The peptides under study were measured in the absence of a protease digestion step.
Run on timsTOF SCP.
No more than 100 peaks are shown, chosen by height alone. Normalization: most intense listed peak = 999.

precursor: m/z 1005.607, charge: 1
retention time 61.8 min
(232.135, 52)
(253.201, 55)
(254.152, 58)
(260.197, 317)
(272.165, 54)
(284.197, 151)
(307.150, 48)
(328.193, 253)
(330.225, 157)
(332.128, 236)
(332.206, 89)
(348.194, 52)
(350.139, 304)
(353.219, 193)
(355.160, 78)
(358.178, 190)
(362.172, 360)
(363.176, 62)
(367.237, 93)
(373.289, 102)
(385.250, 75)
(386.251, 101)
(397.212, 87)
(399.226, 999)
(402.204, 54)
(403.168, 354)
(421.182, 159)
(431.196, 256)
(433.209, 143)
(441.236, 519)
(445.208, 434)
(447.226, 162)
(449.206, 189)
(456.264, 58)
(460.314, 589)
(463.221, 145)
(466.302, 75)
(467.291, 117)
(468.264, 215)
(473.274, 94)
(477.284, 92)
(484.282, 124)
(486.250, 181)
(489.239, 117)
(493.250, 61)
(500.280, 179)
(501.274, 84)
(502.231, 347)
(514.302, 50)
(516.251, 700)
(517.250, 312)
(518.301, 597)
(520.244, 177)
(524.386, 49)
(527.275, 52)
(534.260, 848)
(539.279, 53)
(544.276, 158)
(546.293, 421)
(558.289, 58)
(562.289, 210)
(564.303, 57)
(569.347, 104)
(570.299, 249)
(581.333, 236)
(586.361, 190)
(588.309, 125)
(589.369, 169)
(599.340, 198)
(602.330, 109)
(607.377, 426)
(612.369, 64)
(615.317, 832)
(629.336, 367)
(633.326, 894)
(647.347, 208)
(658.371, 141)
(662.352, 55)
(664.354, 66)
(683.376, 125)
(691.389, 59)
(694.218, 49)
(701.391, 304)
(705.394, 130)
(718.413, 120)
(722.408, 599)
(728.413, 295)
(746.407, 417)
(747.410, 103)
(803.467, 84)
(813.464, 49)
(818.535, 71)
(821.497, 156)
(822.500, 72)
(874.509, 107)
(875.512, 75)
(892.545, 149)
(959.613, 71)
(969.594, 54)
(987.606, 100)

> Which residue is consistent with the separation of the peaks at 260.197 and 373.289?
Gap of 113.092 observed, consistent with residue mass 113.084 for leucine or isoleucine (L/I).

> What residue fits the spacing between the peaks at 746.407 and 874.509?
Gap: 128.102 | Match: lysine (K) | Residue mass: 128.095

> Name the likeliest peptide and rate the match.
ALVDFSLKL
Confidence in the match: near certain, 99%

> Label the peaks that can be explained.
  399.226 b4+
  633.326 b6+
  615.317 b6-H2O+
  722.408 y6+
  518.301 a5+
  460.314 y4+
  607.377 y5+
  546.293 b5+
  746.407 b7+
  362.172 int VDF
  260.197 y2+
  350.139 int DFS
  728.413 b7-H2O+
  328.193 int LVD
  332.128 int DFS-H2O
  449.206 int VDFS
  589.369 y5-H2O+
  284.197 b3+
  463.221 int DFSL
  705.394 y6-NH3+
  718.413 a7+
  874.509 b8+
  747.410 b7+ isotope
  373.289 y3+
  987.606 prec-H2O+
  803.467 y7-H2O+
  875.512 b8+ isotope
  363.176 int VDF isotope
  348.194 int FSL